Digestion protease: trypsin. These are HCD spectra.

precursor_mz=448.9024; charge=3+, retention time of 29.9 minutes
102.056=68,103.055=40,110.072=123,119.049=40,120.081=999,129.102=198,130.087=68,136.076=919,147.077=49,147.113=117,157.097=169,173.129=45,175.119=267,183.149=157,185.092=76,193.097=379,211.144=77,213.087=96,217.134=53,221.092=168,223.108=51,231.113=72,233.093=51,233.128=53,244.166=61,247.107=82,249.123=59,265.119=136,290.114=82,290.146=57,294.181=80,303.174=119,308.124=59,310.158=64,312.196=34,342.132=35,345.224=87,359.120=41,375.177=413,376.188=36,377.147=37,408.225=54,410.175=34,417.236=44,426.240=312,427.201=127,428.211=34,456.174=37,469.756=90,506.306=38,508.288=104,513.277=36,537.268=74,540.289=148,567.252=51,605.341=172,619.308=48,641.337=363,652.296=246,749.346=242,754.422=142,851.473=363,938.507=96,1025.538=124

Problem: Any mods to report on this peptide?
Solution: None to report.

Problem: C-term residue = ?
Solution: R (arginine).

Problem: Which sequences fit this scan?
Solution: VGYSSPLTLHDR
Confidence: very high

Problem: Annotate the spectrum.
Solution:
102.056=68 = ?,103.055=40 = ?,110.072=123 = immonium H,119.049=40 = ?,120.081=999 = ?,129.102=198 = a2+,130.087=68 = ?,136.076=919 = immonium Y,147.077=49 = ?,147.113=117 = ?,157.097=169 = b2+,173.129=45 = ?,175.119=267 = y1+,183.149=157 = int PL-CO,185.092=76 = int SP,193.097=379 = int GY-CO,211.144=77 = int PL,213.087=96 = ?,217.134=53 = ?,221.092=168 = int GY,223.108=51 = ?,231.113=72 = ?,233.093=51 = ?,233.128=53 = ?,244.166=61 = ?,247.107=82 = ?,249.123=59 = ?,265.119=136 = ?,290.114=82 = int GYS-H2O,290.146=57 = y2+,294.181=80 = ?,303.174=119 = ?,308.124=59 = int GYS,310.158=64 = ?,312.196=34 = ?,342.132=35 = ?,345.224=87 = ?,359.120=41 = ?,375.177=413 = ?,376.188=36 = ?,377.147=37 = ?,408.225=54 = ?,410.175=34 = y3-NH3+,417.236=44 = y7-H2O++,426.240=312 = y7++,427.201=127 = y3+,428.211=34 = ?,456.174=37 = ?,469.756=90 = y8++,506.306=38 = ?,508.288=104 = ?,513.277=36 = y9++,537.268=74 = ?,540.289=148 = y4+,567.252=51 = ?,605.341=172 = ?,619.308=48 = ?,641.337=363 = y5+,652.296=246 = ?,749.346=242 = ?,754.422=142 = y6+,851.473=363 = y7+,938.507=96 = y8+,1025.538=124 = y9+

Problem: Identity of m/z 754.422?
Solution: The signal at m/z 754.422 is annotated y6+: the last 6 residues (LTLHDR), charge 1+.

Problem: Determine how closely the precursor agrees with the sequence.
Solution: Using the theoretical m/z of 448.9017, one obtains an error of +1.5 ppm.

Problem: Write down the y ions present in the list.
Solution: y1, y2, y3, y4, y5, y6, y7, y8 and y9.